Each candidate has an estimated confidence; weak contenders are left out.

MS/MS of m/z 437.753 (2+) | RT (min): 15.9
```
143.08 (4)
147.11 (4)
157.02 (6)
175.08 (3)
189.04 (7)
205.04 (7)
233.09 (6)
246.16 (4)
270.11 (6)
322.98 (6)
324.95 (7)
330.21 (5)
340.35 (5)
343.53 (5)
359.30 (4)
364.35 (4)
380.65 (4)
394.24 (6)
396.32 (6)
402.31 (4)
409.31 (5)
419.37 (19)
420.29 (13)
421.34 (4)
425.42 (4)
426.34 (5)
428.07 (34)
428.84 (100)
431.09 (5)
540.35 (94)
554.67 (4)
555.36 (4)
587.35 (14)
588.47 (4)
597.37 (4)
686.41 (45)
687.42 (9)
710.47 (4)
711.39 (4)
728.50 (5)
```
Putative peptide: STVNNIVK
Assignment confidence: 99%
Modifications: none
Calculated monoisotopic mass: 873.4920 Da
Matched intensity: 44%
Bond coverage: 6 of 7
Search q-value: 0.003
Order not shown by the fragments: S1-T2
Explained peaks:
mz,ion
147.11,y1
246.16,y2
359.30,y3
587.35,y5
686.41,y6
189.04,b2
402.31,b4
728.50,b7
270.11,b3-H2O
710.47,b7-H2O
711.39,b7-NH3
428.84,parent-H2O++
588.47,y5 iso1
687.42,y6 iso1

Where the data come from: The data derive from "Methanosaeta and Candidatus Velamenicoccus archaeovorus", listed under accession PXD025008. Conditions of this sample: run type: fraction series; organism: Methanosaeta and Candidatus Velamenicoccus archaeovorus (enrichment culture); material: cells; medium: methanogenic medium with limonene as carbon source; extract: 10 000 S pellet (10kS cells); fraction: gel slice 02. Proteins were proteolysed with trypsin. Spectra were acquired by CID fragmentation; the instrument was LTQ Orbitrap Velos. Fragments were measured at unit resolution, so match them within 0.5 m/z.